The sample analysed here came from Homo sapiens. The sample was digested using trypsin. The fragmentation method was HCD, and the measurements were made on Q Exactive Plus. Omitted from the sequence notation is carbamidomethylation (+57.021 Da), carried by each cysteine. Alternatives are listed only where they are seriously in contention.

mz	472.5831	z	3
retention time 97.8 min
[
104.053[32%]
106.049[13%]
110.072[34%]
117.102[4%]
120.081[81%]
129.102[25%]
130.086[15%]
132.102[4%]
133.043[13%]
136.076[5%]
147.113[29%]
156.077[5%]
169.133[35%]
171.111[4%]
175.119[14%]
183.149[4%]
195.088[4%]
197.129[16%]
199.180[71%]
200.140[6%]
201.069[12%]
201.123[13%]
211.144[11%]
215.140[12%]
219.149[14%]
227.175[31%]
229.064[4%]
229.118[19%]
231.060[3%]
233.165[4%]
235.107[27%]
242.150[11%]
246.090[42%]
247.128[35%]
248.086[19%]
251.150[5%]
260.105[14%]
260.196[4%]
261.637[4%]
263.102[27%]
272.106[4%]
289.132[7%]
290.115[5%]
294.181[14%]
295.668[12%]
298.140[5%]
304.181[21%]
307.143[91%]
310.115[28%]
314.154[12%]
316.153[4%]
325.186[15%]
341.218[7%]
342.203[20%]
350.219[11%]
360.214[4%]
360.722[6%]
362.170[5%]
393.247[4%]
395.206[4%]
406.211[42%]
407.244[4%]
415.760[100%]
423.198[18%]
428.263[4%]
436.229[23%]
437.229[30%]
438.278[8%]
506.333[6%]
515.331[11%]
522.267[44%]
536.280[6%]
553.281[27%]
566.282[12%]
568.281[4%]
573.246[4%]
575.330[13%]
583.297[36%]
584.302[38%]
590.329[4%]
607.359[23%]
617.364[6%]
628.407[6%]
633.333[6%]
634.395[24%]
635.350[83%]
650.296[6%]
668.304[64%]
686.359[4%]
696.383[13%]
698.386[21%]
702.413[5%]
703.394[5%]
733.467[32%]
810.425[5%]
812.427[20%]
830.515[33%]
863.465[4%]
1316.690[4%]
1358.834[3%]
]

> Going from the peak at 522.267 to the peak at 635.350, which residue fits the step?
Delta = 113.083; match: leucine or isoleucine (L/I) (residue mass 113.084).

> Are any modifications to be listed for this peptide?
No modification to report.

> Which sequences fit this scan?
VLHGDLIDFVCK, probability 99%

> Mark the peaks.
immonium H	110.072
immonium F	120.081
y1-H2O	129.102
y1-NH3	130.086
immonium C(cam)	133.043
y1	147.113
b5^2	261.637
y2-H2O	289.132
y2-NH3	290.115
y2	307.143
int. HGD	310.115
int. DLI	342.203
b3	350.219
int. DFV	362.170
y3	406.211
b4	407.244
int. LHGD	423.198
b5	522.267
y4	553.281
a6	607.359
b6	635.350
y5-H2O	650.296
y5	668.304
b8	863.465
Likely also present: MNIFGGFR (2+, m/z 471.24): y1 175.119, b2 246.090, y4 436.229, y5 583.297, y6 696.383, y7 810.425